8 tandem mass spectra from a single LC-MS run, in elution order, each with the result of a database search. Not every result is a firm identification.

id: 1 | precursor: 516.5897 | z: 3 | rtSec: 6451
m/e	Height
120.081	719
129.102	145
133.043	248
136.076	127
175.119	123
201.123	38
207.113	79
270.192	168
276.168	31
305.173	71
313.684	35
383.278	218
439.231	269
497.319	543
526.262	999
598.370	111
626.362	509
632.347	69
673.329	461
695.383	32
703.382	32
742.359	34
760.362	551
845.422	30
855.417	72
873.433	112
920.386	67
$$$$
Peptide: RLLNEC(cam)SFSYTR picked at isotope +2
Confidence in the match: confident
Alternatives: -
Mods: carbamidomethylation on C6
Chemical formula: C66H104N20O21S
Measured neutral mass: 1546.747 Da (M+2 peak)
Peak annotations:
* 175.119 = y1
* 276.168 = y2
* 439.231 = y3
* 526.262 = y4
* 673.329 = y5
* 760.362 = y6
* 920.386 = y7
* 270.192 = b2
* 383.278 = b3
* 497.319 = b4
* 626.362 = b5
* 313.684 = b5^2
* 873.433 = b7
* 742.359 = y6-H2O
* 305.173 = b5-NH3^2
* 855.417 = b7-H2O
* 598.370 = a5
* 120.081 = imm. F
* 133.043 = imm. C(cam)
* 136.076 = imm. Y

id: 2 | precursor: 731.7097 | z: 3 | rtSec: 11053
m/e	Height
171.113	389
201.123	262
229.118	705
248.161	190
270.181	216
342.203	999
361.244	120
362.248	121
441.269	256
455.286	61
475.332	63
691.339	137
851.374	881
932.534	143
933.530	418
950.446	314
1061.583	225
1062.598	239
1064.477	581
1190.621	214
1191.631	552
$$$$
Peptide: IDLIVTTTGNVNVC(cam)DANMLK picked at isotope +2
Confidence in the match: fairly confident
Alternatives: -
Mods: carbamidomethylation on C14
Chemical formula: C92H159N25O32S2
Measured neutral mass: 2192.107 Da (M+2 peak)
Peak annotations:
* 691.339 = y6
* 851.374 = y7
* 950.446 = y8
* 1064.477 = y9
* 229.118 = b2
* 342.203 = b3
* 455.286 = b4
* 201.123 = a2
* 441.269 = int(DLIV)

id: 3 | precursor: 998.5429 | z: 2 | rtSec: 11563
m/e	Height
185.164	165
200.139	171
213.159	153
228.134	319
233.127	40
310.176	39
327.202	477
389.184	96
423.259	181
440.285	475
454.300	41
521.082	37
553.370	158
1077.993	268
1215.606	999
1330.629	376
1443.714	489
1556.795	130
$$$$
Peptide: QVVLILDPQAVASADMTPK
Confidence in the match: fairly confident
Alternatives: -
Mods: none
Chemical formula: C88H150N22O28S
Measured neutral mass: 1995.071 Da
Peak annotations:
* 1215.606 = y12
* 1330.629 = y13
* 1443.714 = y14
* 1556.795 = y15
* 228.134 = b2
* 327.202 = b3
* 440.285 = b4
* 553.370 = b5
* 310.176 = b3-NH3
* 423.259 = b4-NH3
* 200.139 = a2
* 185.164 = int(VL-CO)
* 213.159 = int(VL)

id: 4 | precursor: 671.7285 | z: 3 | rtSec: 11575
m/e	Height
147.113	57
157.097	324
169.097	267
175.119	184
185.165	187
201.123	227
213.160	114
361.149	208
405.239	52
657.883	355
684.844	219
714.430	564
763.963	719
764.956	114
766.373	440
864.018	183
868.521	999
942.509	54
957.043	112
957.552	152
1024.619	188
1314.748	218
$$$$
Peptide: VGESIVIDDNIKVTILGVK picked at isotope +1
Confidence in the match: tentative
Alternatives: VGESIVINDDIKVTILGVK picked at isotope +1 (tentative)
Different peptides fit this precursor.
Measured neutral mass: 2012.164 Da (M+1 peak)
Peak annotations for the first candidate:
* 147.113 = y1
* 1314.748 = y12
* 657.883 = y12^2
* 714.430 = y13^2
* 763.963 = y14^2
* 864.018 = y16^2
* 957.043 = y18^2
* 157.097 = b2
* 185.165 = int(IV-CO)
* 201.123 = int(SI)
* 213.160 = int(IV)
* 957.552 = y18^2 M+1

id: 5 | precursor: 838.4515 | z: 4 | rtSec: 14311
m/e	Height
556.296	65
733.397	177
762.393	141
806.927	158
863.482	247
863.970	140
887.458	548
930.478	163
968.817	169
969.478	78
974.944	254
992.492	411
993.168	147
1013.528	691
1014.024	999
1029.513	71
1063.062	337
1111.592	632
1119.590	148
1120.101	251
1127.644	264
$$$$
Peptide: RGLEVEPQRVMGIFLGQDVIPIDLAETPQK picked at isotope +2
Confidence in the match: tentative
Alternatives: RGLEVEPQRVMGIFLGQ(deam)DVIPIDLAETPQK picked at isotope +1 (doubtful)
The 1 Da shift has two readings: isotope or deamidation.
Measured neutral mass: 3349.777 Da (M+2 peak)
Peak annotations for the first candidate:
* 1111.592 = y10
* 556.296 = y10^2
* 733.397 = b13^2
* 806.927 = b14^2
* 863.482 = b15^2
* 1013.528 = b18^2
* 1063.062 = b19^2
* 1119.590 = b20^2
* 1014.024 = b18^2 M+1

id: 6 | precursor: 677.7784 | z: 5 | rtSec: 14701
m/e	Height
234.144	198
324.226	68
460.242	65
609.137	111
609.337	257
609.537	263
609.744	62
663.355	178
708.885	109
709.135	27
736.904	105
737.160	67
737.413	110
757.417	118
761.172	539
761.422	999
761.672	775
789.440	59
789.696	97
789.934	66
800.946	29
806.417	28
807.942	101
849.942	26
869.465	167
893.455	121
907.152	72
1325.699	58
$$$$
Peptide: DLLPLILKENGDSFNIKDLLRPATFVPESK picked at isotope +2
Confidence in the match: tentative
Alternatives: DLLPLILKEN(deam)GDSFNIKDLLRPATFVPESK picked at isotope +1 (doubtful)
The 1 Da shift has two readings: isotope or deamidation.
Measured neutral mass: 3383.856 Da (M+2 peak)
Peak annotations for the first candidate:
* 234.144 = y2
* 460.242 = y4
* 736.904 = y13^2
* 800.946 = y14^2
* 609.137 = y27^5
* 609.337 = y27^5 M+1
* 609.537 = y27^5 M+2
* 609.744 = y27^5 M+3

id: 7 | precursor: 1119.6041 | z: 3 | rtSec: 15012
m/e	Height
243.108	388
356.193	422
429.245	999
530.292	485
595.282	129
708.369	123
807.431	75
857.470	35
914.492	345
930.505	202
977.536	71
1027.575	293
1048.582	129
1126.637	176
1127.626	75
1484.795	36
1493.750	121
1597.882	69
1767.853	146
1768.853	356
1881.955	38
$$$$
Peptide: GEDLFLRVPVGTTVIDASTQEVIGDLVTPGQK picked at isotope +2
Confidence in the match: fairly confident
Alternatives: -
Mods: none
Chemical formula: C148H244N38O50
Measured neutral mass: 3355.790 Da (M+2 peak)
Peak annotations:
* 429.245 = y4
* 530.292 = y5
* 857.470 = y8
* 914.492 = y9
* 930.505 = b8
* 1027.575 = b9
* 1126.637 = b10
* 1484.795 = b14
* 1597.882 = b15

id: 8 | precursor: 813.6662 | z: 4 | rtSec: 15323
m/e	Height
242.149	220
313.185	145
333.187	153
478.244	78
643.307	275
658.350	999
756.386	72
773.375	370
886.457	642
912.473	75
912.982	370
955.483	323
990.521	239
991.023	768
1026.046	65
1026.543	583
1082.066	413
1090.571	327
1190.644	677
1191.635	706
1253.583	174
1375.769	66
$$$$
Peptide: YPEHGILGEEAGIAVGSSPLTWVLDPIDGTR picked at isotope +2
Confidence in the match: tentative
Alternatives: -
Measured neutral mass: 3250.636 Da (M+2 peak)
Peak annotations:
* 333.187 = y3
* 658.350 = y6
* 773.375 = y7
* 886.457 = y8
* 1253.583 = b12
* 990.521 = y19-NH3^2
* 242.149 = int(AGI)
* 313.185 = int(AGIA)
* 991.023 = y19-NH3^2 M+1

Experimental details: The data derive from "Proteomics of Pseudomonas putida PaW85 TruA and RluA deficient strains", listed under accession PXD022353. Source organism: Pseudomonas putida KT2440. Protease for the digest: trypsin. Instrument: LTQ Orbitrap XL.